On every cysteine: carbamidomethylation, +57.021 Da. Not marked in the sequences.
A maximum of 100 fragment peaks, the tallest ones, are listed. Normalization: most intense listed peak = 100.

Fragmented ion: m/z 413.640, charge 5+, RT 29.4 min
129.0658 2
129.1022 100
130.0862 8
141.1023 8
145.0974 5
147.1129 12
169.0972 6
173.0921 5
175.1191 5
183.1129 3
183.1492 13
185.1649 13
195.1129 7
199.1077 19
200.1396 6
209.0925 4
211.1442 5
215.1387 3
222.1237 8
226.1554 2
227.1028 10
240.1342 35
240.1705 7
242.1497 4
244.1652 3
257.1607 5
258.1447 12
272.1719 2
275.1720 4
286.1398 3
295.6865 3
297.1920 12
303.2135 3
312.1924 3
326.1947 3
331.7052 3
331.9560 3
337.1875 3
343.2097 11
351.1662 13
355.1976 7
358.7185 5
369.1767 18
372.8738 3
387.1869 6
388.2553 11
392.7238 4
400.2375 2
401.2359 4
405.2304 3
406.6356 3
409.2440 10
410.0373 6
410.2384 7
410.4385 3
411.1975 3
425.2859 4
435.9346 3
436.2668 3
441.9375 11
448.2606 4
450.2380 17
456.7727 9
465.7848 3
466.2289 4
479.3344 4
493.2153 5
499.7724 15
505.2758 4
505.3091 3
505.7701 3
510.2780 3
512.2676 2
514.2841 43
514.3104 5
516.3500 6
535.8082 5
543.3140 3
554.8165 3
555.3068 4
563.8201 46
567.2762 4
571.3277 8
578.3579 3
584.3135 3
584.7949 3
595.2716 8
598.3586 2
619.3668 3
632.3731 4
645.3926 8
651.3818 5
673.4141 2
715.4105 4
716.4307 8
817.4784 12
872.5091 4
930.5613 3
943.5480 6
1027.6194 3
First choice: EKEPEKPAKPLTAEKLQK, almost certain, 99%
Chemical formula: C92H158N24O29
Monoisotopic mass: 2063.1627 Da
Intensity explained: 48%
Backbone bonds with an ion: 13 of 17
Protein: Stromal membrane-associated protein 1 (SMAP1, Q8IYB5)
Residues the ladder does not order: E1-K2, P4-K6, P7-A8
Ions assigned:
- 129.1022: y1-H2O+
- 240.1342: b2-H2O+
- 369.1767: b3-H2O+
- 817.4784: y7+
- 297.1920: internal KPA
- 147.1129: y1+
- 258.1447: b2+
- 343.2097: y9+++
- 388.2553: y3+
- 441.9375: y12+++
- 409.2440: y7++
- 716.4307: y6+
- 595.2716: b5-H2O+
- 645.3926: y5+
- 130.0862: y1-NH3+
- 410.2384: prec-NH3^5
- 355.1976: internal KEP
- 410.0373: prec-H2O^5
- 387.1869: b3+
- 516.3500: y4+
- 651.3818: internal PEKPAK
- 514.3104: y9++
- 358.7185: y6++
- 257.1607: y2-H2O+
- 466.2289: b4-H2O+
- 275.1720: y2+
- 425.2859: internal KPAK
- 505.3091: y9-H2O++
- 465.7848: y8++
- 1027.6194: y9+
- 312.1924: internal PLT
- 410.4385: prec-NH3^5 isotope
- 930.5613: y8+
- 337.1875: internal KEP-H2O
- 578.3579: y10++
- 510.2780: b9-H2O++
- 512.2676: internal PLTAE
- 400.2375: y7-H2O++

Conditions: The specimen is from Homo sapiens. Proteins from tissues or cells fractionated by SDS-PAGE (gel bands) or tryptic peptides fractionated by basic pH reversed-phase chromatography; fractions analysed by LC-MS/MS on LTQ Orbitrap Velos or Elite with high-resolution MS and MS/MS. The sample: clinical group: histologically normal; time: fetal; material: liver; extract: basic reversed-phase peptide fractionation; method: basic reversed-phase fractionation, LTQ Orbitrap Elite; fraction: 16. The sample was digested using trypsin. Ions fragmented via HCD.